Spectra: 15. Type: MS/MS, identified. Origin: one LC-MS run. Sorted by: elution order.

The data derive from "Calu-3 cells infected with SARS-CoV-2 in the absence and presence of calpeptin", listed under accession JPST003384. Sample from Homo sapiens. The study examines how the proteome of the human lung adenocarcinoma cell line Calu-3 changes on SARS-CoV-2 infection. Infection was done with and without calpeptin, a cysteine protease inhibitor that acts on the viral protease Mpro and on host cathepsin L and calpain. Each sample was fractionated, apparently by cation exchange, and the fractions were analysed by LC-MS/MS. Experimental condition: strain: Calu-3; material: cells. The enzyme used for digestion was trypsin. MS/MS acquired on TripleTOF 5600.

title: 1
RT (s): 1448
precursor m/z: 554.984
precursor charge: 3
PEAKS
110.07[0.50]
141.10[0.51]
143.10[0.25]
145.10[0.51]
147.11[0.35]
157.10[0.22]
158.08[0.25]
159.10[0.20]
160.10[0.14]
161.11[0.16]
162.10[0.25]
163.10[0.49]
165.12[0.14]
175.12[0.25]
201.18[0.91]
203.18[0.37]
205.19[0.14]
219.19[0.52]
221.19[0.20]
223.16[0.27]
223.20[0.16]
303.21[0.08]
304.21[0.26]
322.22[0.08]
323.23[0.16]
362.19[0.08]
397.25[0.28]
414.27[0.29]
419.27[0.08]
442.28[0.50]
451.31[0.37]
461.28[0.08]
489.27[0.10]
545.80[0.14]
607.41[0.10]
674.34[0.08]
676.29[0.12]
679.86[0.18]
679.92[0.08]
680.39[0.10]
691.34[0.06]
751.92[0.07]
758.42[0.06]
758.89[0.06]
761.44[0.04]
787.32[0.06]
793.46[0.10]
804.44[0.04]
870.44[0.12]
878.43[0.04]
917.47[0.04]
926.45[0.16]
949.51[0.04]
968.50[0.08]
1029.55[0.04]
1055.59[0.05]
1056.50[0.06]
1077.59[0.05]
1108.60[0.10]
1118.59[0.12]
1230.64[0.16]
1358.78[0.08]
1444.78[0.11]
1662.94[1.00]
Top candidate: (+304.21)-HIAEDADRK(+304.21) (high, 95%)
Molecular formula: C57[13C]14H119N21[15N]2O22
Cleavages seen: 5 of 8
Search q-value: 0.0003
Fragment annotation: 110.07 is immonium H, 442.28 is b1, 451.31 is y1, 414.27 is a1, 397.25 is y4^2+, 304.21 is y2^2+, 545.80 is y7-H2O^2+, 870.44 is b5, 1108.60 is y7, 607.41 is y2, 793.46 is y4, 1056.50 is b7

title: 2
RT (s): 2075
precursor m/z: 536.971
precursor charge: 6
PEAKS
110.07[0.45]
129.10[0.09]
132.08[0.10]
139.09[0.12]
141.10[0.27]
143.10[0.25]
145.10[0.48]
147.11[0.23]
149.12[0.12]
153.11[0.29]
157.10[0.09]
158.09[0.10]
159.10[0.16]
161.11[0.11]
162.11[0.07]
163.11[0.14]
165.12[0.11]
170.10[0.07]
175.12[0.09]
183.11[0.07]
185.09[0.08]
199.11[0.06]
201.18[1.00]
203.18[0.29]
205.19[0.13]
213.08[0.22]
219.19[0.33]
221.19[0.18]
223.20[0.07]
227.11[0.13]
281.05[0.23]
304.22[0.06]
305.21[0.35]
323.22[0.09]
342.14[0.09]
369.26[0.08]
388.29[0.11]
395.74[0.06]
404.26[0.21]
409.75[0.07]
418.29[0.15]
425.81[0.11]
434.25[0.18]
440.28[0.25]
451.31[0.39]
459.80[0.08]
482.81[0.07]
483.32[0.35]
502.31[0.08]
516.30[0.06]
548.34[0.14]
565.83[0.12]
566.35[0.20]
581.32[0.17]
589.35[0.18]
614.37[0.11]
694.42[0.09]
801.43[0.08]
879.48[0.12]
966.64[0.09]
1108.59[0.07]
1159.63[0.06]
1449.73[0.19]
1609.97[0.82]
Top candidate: (+304.21)-IK(+304.21)DPDASK(+304.21)PEDWDERAK(+304.21) (high, 90%)
Molecular formula: C114[13C]28H230N36[15N]4O43
Cleavages seen: 8 of 16
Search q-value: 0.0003
Fragment annotation: 451.31 is y1, 305.21 is whole tag, 483.32 is b3^2+, 404.26 is y4^2+, 1449.73 is y9, 589.35 is b5^2+, 418.29 is b1, 425.81 is b2^2+, 1108.59 is y6, 395.74 is y4-NH3^2+

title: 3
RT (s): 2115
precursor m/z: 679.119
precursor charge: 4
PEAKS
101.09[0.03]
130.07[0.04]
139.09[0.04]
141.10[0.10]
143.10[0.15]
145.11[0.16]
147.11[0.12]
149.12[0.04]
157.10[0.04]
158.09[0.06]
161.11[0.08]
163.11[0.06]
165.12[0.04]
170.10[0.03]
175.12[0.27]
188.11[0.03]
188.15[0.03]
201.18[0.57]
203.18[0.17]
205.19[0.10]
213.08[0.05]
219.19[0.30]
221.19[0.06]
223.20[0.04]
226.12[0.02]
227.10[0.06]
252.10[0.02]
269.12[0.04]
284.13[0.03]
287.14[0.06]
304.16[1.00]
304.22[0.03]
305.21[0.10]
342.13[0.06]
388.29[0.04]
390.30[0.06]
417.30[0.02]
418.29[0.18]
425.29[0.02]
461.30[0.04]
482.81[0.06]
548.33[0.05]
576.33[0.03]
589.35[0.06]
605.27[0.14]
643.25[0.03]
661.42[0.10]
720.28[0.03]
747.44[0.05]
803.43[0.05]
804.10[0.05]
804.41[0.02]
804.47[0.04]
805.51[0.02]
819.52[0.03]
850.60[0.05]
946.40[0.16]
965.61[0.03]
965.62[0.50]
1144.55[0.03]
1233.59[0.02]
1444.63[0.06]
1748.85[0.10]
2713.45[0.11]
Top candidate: (+304.21)-IK(+304.21)DPDASK(+304.21)PEDWDER (very high, 99%)
Molecular formula: C98[13C]21H189N30[15N]3O38
Cleavages seen: 8 of 14
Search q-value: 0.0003
Fragment annotation: 304.16 is y2, 965.62 is b3, 175.12 is y1, 418.29 is b1, 946.40 is y7, 605.27 is y4, 2713.45 is prec, 305.21 is whole tag, 1748.85 is y12, 227.10 is int PE, 158.09 is y1-NH3, 342.13 is int PED, 390.30 is a1, 589.35 is b5^2+, 287.14 is y2-NH3, 548.33 is int K(+304.21)D, 850.60 is b2, 804.10 is b13^3+

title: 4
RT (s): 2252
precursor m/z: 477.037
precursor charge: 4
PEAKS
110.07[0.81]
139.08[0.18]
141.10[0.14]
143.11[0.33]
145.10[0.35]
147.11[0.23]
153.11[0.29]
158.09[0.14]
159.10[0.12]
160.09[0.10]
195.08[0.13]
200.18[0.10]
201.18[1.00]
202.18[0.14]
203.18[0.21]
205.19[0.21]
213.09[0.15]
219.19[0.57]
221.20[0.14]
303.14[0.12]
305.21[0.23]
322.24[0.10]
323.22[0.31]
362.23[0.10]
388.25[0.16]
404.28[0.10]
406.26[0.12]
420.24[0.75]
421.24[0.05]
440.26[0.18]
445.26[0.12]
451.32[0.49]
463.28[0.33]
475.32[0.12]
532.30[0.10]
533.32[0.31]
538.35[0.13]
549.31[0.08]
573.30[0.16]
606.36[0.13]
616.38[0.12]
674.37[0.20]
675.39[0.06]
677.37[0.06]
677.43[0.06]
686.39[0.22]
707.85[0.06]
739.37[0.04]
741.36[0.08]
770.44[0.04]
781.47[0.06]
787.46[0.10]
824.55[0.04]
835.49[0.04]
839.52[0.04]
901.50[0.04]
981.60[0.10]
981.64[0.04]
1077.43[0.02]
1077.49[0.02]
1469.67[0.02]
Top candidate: (+304.21)-TGPNLHGLFGRK(+304.21) (very high, 99%)
Molecular formula: C72[13C]14H141N25[15N]2O21
Cleavages seen: 6 of 11
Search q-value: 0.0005
Fragment annotation: 110.07 is immonium H, 451.32 is y1, 463.28 is b2, 674.37 is b4, 406.26 is b1, 445.26 is b2-H2O, 616.38 is y8^2+, 787.46 is b5, 981.60 is y6, 770.44 is b5-NH3

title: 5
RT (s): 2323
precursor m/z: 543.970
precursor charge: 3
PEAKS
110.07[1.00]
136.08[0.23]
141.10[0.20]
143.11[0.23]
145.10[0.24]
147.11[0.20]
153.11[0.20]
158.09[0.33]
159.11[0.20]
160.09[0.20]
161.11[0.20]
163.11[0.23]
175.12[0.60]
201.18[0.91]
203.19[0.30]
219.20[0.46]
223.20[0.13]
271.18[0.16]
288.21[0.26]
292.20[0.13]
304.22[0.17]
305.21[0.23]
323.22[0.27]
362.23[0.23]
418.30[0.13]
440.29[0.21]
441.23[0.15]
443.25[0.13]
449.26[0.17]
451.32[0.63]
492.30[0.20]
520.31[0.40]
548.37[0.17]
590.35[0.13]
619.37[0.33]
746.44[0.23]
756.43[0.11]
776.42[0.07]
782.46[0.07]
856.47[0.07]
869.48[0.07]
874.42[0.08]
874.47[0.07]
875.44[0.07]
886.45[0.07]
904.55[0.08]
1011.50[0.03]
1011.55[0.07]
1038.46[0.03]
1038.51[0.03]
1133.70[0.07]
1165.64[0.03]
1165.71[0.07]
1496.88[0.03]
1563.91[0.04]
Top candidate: (+304.21)-GSAVHQLSEELR (high, 90%)
Molecular formula: C62[13C]7H116N21[15N]O23
Cleavages seen: 7 of 11
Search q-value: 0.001
Fragment annotation: 110.07 is immonium H, 175.12 is y1, 520.31 is b3, 619.37 is b4, 288.21 is y2, 305.21 is whole tag, 362.23 is b1, 492.30 is a3, 449.26 is b2, 271.18 is y2-NH3, 756.43 is b5, 874.47 is y7, 856.47 is y7-H2O

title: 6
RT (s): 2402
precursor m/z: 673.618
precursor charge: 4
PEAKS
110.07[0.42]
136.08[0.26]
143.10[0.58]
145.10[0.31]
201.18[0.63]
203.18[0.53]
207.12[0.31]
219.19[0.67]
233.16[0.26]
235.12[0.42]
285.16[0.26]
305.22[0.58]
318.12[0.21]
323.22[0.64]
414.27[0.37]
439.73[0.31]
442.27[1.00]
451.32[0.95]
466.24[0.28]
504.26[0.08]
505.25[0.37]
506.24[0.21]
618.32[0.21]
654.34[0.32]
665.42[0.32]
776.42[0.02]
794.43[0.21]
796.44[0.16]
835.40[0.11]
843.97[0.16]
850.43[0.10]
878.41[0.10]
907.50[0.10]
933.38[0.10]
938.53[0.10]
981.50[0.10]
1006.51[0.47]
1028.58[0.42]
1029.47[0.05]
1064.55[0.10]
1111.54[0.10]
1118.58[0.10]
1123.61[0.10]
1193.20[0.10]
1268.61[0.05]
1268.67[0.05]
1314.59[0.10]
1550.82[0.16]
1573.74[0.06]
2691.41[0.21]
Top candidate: (+304.21)-HPDSHQLFIGNLPHEVDK(+304.21) (high, 90%)
Molecular formula: C107[13C]14H187N33[15N]2O34
Cleavages seen: 8 of 17
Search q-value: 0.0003
Fragment annotation: 442.27 is b1, 451.32 is y1, 305.22 is whole tag, 1006.51 is b6, 110.07 is immonium H, 1028.58 is y6, 414.27 is a1, 665.42 is y3, 654.34 is b3, 439.73 is b5^2+, 466.24 is int SHQL, 285.16 is int IGN, 1550.82 is b11, 907.50 is y13^2+

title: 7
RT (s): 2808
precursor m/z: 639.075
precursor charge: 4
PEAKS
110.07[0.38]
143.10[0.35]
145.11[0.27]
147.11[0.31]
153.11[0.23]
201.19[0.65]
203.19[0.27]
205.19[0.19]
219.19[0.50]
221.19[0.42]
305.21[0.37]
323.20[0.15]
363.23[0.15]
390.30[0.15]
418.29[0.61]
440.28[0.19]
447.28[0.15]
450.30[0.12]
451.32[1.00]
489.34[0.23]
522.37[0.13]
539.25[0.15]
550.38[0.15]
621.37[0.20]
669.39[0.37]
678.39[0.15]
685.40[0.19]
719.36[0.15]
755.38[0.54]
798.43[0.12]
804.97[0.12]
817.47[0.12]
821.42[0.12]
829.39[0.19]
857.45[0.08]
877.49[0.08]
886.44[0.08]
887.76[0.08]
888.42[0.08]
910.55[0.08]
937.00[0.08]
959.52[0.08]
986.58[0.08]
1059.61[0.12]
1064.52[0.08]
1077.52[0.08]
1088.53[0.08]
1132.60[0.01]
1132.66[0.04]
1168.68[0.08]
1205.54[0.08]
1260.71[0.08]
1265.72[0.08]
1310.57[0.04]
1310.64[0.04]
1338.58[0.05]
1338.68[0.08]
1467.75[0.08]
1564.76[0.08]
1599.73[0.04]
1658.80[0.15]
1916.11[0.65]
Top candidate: (+304.21)-LAEQAERYDEM(+15.99)VESMK(+304.21) (high, 90%)
Molecular formula: C94[13C]14H177N27[15N]2O37S2
Cleavages seen: 7 of 15
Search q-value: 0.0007
Fragment annotation: 451.32 is y1, 418.29 is b1, 755.38 is b10^2+, 669.39 is y3, 489.34 is b2, 390.30 is a1, 817.47 is b5, 798.43 is y4

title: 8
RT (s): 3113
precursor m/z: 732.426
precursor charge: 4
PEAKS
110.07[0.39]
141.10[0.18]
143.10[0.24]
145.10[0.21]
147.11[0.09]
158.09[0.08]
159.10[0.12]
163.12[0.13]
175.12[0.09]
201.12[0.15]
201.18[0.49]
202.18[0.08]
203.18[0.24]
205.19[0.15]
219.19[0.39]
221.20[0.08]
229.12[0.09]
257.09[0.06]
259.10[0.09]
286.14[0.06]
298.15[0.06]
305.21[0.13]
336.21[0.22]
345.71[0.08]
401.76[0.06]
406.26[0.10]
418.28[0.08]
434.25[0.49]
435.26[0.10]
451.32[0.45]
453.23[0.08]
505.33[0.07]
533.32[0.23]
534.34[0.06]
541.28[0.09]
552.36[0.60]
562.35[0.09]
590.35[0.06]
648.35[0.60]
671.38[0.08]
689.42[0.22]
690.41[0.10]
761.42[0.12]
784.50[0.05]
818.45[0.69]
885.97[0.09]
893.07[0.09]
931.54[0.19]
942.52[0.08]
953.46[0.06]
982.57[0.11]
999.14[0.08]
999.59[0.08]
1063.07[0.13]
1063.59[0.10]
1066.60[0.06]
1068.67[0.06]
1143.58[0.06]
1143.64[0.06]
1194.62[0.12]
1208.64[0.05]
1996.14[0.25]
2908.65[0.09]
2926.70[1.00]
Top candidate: (+304.21)-EVDIGIPDATGRLEILQIHTK(+304.21) (very high, 99%)
Molecular formula: C116[13C]14H220N34[15N]2O39
Cleavages seen: 12 of 20
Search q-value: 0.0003
Fragment annotation: 818.45 is b5, 552.36 is y2, 648.35 is b3, 434.25 is b1, 451.32 is y1, 110.07 is immonium H, 1996.14 is y15, 533.32 is b2, 689.42 is y3, 336.21 is y3-H2O^2+, 931.54 is b6, 201.12 is int DI-CO, 1063.07 is b17^2+, 305.21 is whole tag, 761.42 is b4, 406.26 is a1, 229.12 is int DI, 885.97 is b14^2+, 942.52 is b15^2+, 505.33 is a2, 401.76 is y4^2+, 784.50 is y4-H2O

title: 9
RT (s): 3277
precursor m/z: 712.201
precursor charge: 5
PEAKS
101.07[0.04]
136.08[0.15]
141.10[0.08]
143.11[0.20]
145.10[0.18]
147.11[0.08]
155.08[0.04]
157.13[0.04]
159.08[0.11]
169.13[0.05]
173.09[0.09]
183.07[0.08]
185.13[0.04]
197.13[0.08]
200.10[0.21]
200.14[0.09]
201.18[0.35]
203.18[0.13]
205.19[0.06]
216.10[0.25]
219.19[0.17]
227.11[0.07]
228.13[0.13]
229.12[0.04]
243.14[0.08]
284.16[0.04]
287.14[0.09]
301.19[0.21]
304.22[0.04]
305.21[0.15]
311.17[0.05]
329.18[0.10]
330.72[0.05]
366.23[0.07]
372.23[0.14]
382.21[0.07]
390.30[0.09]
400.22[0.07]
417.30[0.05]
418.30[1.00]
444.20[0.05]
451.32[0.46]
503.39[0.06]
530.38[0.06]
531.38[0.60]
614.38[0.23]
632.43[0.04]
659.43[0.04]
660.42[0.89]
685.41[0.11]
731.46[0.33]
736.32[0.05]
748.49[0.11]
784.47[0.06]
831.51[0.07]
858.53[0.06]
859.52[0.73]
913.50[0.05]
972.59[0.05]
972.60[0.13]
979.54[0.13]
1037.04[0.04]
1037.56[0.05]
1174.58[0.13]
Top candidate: (+304.21)-LLEAQIATGGIIDPEESHRLPVEVAYK(+304.21) (high, 90%)
Molecular formula: C146[13C]14H262N40[15N]2O48
Cleavages seen: 11 of 26
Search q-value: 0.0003
Fragment annotation: 418.30 is b1, 660.42 is b3, 859.52 is b5, 531.38 is b2, 451.32 is y1, 731.46 is b4, 614.38 is y2, 200.10 is int AQ, 305.21 is whole tag, 136.08 is immonium Y, 972.60 is b6, 228.13 is int GGI, 979.54 is y14^2+, 159.08 is int TG, 685.41 is y3, 329.18 is int TGGI, 287.14 is int ATGG, 173.09 is int AT, 390.30 is a1, 503.39 is a2, 632.43 is a3, 1037.04 is y15^2+, 101.07 is immonium Q, 155.08 is int AT-H2O, 185.13 is int IA

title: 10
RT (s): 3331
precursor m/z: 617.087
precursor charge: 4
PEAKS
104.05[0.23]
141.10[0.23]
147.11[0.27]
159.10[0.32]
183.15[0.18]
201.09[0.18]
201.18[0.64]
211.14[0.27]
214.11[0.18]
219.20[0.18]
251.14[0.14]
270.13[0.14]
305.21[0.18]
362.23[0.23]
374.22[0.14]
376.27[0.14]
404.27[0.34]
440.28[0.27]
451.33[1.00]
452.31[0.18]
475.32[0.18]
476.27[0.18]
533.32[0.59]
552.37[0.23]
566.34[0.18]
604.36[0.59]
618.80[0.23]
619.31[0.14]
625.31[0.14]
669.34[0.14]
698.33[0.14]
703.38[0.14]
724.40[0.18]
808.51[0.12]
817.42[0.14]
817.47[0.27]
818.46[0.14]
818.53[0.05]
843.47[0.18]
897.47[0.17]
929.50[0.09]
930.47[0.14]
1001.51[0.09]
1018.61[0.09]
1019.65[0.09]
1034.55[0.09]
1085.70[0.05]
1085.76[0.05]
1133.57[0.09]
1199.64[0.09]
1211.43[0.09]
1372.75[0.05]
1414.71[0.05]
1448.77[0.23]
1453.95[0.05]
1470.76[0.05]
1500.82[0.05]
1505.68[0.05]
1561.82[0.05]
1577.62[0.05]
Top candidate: (+304.21)-VEAVNMAEGIIHDTETK(+304.21) (very high, 99%)
Molecular formula: C92[13C]14H177N27[15N]2O35S
Cleavages seen: 8 of 16
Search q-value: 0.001
Fragment annotation: 451.33 is y1, 533.32 is b2, 604.36 is b3, 404.27 is b1, 817.47 is b5, 552.37 is y2, 104.05 is immonium M, 897.47 is y5, 1034.55 is y6

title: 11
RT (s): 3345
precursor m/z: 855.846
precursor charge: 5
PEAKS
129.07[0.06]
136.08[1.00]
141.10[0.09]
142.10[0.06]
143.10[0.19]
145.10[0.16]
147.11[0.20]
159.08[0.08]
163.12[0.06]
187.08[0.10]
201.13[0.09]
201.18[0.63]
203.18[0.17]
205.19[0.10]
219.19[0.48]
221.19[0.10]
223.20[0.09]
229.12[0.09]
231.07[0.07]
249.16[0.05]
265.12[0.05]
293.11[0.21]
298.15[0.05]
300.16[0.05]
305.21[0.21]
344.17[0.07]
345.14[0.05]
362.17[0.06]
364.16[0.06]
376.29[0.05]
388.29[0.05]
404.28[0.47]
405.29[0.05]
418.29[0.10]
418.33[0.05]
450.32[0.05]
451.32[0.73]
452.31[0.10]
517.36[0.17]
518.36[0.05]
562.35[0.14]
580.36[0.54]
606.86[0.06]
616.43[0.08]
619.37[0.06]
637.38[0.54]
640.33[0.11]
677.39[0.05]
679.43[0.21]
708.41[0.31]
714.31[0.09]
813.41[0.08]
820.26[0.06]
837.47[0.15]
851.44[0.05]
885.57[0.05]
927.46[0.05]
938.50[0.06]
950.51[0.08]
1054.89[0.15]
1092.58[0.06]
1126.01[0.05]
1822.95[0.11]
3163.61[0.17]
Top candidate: (+304.21)-VLVSLSAGGRDEGNYLDDALVRQDAQDLYEAGEK(+304.21) (high, 90%)
Molecular formula: C170[13C]14H296N50[15N]2O64
Cleavages seen: 11 of 33
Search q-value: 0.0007
Fragment annotation: 136.08 is immonium Y, 451.32 is y1, 637.38 is y3, 580.36 is y2, 404.28 is b1, 708.41 is y4, 293.11 is int YE, 305.21 is whole tag, 517.36 is b2, 1054.89 is b27^3+, 837.47 is y5, 562.35 is y2-H2O, 1822.95 is b15, 229.12 is int LD, 616.43 is b3, 619.37 is y3-H2O, 1092.58 is b28^3+, 885.57 is b6-H2O, 376.29 is a1, 265.12 is int YE-CO

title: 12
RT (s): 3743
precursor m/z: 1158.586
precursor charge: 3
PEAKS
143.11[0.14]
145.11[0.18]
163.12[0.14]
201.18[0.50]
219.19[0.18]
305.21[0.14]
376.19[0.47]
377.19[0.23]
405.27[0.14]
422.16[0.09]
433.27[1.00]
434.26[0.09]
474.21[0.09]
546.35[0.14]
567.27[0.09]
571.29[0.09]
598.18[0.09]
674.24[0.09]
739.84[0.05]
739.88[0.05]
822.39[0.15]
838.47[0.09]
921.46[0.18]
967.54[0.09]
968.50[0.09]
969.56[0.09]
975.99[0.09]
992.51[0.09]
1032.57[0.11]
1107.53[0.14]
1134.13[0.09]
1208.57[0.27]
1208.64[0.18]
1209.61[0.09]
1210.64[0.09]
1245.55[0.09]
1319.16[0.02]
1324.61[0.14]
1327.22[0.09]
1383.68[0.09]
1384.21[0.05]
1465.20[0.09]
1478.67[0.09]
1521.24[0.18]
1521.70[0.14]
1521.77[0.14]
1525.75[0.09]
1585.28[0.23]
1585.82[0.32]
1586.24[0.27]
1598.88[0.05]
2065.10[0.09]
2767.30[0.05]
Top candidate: (+304.21)-QLYEEEIRELQSQISDTSVVLSMDNSR (high, 90%)
Molecular formula: C139[13C]7H241N40[15N]O54S
Cleavages seen: 10 of 26
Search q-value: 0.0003
Fragment annotation: 433.27 is b1, 376.19 is y3, 921.46 is y8, 1521.24 is y26^2+, 822.39 is y7, 305.21 is whole tag, 405.27 is a1, 546.35 is b2, 1107.53 is y10, 1032.57 is b14^2+, 838.47 is b4, 975.99 is b13^2+, 1209.61 is b7

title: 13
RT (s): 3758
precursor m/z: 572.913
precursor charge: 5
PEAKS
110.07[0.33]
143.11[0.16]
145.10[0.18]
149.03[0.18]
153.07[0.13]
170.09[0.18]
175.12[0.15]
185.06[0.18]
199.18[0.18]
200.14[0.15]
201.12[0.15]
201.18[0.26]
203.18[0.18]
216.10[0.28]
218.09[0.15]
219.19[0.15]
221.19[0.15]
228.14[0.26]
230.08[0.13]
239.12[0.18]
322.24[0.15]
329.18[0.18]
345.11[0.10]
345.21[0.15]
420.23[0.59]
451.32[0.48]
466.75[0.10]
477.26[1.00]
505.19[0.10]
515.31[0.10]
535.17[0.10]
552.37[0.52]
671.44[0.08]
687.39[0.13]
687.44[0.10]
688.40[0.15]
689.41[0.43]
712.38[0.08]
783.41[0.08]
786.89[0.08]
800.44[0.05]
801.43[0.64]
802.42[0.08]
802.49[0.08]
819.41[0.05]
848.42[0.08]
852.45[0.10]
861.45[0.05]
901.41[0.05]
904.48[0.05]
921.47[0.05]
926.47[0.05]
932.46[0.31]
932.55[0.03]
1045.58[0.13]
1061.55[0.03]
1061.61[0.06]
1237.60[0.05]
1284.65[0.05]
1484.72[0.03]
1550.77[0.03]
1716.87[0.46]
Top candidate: (+304.21)-DGPLNMILDDGGDLTNLIHTK(+304.21) (very high, 99%)
Molecular formula: C110[13C]14H206N32[15N]2O40S
Cleavages seen: 10 of 20
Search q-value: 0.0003
Fragment annotation: 477.26 is b2, 801.43 is b5, 420.23 is b1, 552.37 is y2, 451.32 is y1, 689.41 is y3, 110.07 is immonium H, 932.46 is b6, 345.21 is y3^2+, 687.39 is b4, 515.31 is y6^2+, 783.41 is b5-H2O, 802.49 is y4, 1484.72 is b12-H2O

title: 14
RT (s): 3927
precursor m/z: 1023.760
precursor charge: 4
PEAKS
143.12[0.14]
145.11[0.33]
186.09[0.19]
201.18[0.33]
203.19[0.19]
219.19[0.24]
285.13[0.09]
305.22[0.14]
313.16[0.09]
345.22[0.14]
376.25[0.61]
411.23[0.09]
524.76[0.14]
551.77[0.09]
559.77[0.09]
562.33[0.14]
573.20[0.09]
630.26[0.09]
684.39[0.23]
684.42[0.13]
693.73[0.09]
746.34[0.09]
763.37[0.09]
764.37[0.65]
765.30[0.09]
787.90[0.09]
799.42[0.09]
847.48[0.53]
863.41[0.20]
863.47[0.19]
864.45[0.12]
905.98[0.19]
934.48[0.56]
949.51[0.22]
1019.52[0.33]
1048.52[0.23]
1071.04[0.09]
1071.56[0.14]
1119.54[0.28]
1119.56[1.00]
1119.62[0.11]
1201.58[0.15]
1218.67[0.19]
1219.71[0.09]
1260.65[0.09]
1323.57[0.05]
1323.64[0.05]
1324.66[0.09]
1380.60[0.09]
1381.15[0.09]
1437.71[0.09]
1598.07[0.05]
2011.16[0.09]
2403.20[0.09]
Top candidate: (+304.21)-AEGSDVANAVLDGADC(+45.99)IMLSGETAK(+304.21)GDYPLEAVR (high, 90%)
Molecular formula: C159[13C]14H283N45[15N]2O60S3
Cleavages seen: 12 of 33
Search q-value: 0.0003
Fragment annotation: 1119.56 is b9, 764.37 is b5, 376.25 is b1, 934.48 is b7, 847.48 is y7, 1019.52 is y9, 1048.52 is b8, 186.09 is int AN, 1201.58 is b10-NH3, 345.22 is y3, 411.23 is int PLEA, 1381.15 is y23^2+, 1437.71 is y24^2+, 2403.20 is y19, 1323.64 is y22^2+

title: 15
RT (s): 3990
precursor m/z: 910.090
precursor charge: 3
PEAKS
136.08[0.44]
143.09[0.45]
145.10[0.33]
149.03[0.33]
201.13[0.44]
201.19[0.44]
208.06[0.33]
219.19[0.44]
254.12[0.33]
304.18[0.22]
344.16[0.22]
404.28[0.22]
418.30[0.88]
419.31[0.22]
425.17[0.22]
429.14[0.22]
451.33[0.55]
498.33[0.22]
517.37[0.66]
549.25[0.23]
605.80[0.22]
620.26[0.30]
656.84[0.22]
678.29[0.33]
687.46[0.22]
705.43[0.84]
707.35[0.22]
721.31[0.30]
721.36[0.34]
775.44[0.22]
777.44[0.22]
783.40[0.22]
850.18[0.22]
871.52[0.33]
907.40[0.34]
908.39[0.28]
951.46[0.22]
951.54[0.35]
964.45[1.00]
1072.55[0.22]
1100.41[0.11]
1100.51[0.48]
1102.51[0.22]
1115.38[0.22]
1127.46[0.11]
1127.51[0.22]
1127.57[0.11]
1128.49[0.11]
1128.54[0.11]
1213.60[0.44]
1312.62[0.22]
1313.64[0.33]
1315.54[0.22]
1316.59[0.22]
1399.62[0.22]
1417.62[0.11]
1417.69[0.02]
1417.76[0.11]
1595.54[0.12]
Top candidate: (+304.21)-LVTSPC(+45.99)C(+45.99)IVTSTYGWTANMER (high, 90%)
Molecular formula: C109[13C]7H186N29[15N]O35S5
Cleavages seen: 8 of 20
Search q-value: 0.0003
Fragment annotation: 964.45 is y8, 418.30 is b1, 517.37 is b2, 1100.51 is b7, 136.08 is immonium Y, 1213.60 is b8, 907.40 is y7, 549.25 is y4, 1127.51 is y9, 1399.62 is y12-NH3